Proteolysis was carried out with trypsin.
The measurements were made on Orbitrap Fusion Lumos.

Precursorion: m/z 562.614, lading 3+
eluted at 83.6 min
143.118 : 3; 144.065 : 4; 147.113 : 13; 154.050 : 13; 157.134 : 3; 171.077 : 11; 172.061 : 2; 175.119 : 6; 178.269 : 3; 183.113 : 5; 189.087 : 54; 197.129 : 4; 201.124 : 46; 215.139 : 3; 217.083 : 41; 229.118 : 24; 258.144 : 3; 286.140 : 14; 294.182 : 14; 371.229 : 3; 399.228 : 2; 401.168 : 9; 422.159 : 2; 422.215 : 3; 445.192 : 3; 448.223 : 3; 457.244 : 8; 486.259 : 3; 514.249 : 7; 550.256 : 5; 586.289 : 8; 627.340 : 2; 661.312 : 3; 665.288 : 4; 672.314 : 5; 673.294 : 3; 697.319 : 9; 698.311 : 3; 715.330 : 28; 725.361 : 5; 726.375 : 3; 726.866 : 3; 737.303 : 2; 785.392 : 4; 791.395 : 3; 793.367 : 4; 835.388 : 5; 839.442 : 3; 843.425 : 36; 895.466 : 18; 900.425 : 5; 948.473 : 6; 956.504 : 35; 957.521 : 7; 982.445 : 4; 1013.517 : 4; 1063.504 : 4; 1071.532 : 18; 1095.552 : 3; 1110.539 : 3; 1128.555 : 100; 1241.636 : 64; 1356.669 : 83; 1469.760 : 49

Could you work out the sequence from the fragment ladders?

At charge 3+, a precursor m/z of 562.614 gives a neutral mass of 1684.820 Da.

y ions, from the C-terminus, starting at water plus a proton (19.018):
y1 147.113: +128.095 = K
y2 294.182: +147.069 = F
y3 457.244: +163.062 = Y
y4 586.289: +129.045 = E
y5 715.330: +129.041 = E
y7 956.504: +241.174 = a gap consistent with K + L/I
y8 1071.532: +115.028 = D
y9 1128.555: +57.023 = G
y10 1241.636: +113.081 = L/I
y11 1356.669: +115.033 = D
y12 1469.760: +113.091 = L/I
Remainder from the last y ion to MH+: 216.07 = a gap consistent with D + T, or E + S

b ladder, starting at 1.007 for a proton, read from the N-terminus:
b2 217.083: +216.076 = a gap consistent with D + T, or E + S
b4 445.192: +228.109 = a gap consistent with D + L/I, or E + V, or M + P
b? 843.425: +398.233 = residues left unassigned

From b 843.425, y 956.504 and the neutral mass: 113.09 = L/I
From b 843.425, y 715.330 and the neutral mass: 128.08 = K

Sequence with mass gaps: [216.076]LDLGDLKEEYFK. Any L could be I.

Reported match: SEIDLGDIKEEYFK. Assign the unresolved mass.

The gap of 216.076 is SE, calculated 216.075.
The peptide's calculated mass is 1684.820 Da.

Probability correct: 99%
Explained peaks: 147.11 -> y1, 189.09 -> a2, 201.12 -> internal ID-CO, 217.08 -> b2, 229.12 -> internal ID, 258.14 -> internal KE, 286.14 -> internal DLG, 294.18 -> y2, 371.23 -> internal IKE, 401.17 -> internal DLGD, 422.16 -> internal EEY, 422.22 -> y6 2+, 445.19 -> b4, 457.24 -> y3, 486.26 -> b9 2+, 586.29 -> y4, 697.32 -> y5-H2O, 698.31 -> y5-NH3, 715.33 -> y5, 726.38 -> y12-H2O 2+, 726.87 -> y12-NH3 2+, 791.40 -> y13-NH3 2+, 843.43 -> b8, 956.50 -> y7, 1071.53 -> y8, 1110.54 -> y9-H2O, 1128.56 -> y9, 1241.64 -> y10, 1356.67 -> y11, 1469.76 -> y12